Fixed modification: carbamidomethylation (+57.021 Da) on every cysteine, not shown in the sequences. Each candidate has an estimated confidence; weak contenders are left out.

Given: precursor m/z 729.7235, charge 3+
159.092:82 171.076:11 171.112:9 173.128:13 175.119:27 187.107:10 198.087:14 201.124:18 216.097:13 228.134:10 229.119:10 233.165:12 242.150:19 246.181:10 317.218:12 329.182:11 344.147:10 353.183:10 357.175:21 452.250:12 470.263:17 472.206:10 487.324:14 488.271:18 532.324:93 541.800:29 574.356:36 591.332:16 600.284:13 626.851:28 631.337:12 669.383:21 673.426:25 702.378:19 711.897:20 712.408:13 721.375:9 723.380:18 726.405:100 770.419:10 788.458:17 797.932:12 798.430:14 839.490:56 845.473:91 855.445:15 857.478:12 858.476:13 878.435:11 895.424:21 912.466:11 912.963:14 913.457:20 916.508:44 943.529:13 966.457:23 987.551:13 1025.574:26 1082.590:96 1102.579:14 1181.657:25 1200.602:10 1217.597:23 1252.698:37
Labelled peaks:
mz,ion
246.181,y2 +VK
317.218,y3 +A
487.324,y5 +GL
574.356,y6 +S
673.426,y7 +V
788.458,y8 +D
845.473,y9 +G
916.508,y10 +A
987.551,y11 +A
1102.579,y12 +D
1217.597,y13 +D
201.124,b2 +LS
488.271,b5 +STV
857.478,b8 +LQQ
1200.602,b11 +LDD
470.263,b5-H2O
173.128,a2
242.150,internal GLA
329.182,internal SGLA
344.147,internal LDD
357.175,internal QLD
472.206,internal QLDD
858.476,b8 13C
Match: LSSTVLQQLDDAAGDVSGLAVK [firm, 99%]
Mods: none
Chemical formula: C93H159N25O35
Calculated monoisotopic mass: 2186.1430 Da
Precursor error: +2.6 ppm
Neutral mass: 2186.149 Da
Stretches of unproven order: L1-S2, S3-V5, L6-Q8, G18-L19, V21-K22

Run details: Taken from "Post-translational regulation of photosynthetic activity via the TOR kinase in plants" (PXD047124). Sample species: Nicotiana benthamiana. Experimental condition: material: leaf; treatment: biotin labelling; time: 2 h; extract: streptavidin enrichment of biotinylated proteins. Proteins were proteolysed with trypsin. Which instrument and fragmentation? Q Exactive and HCD.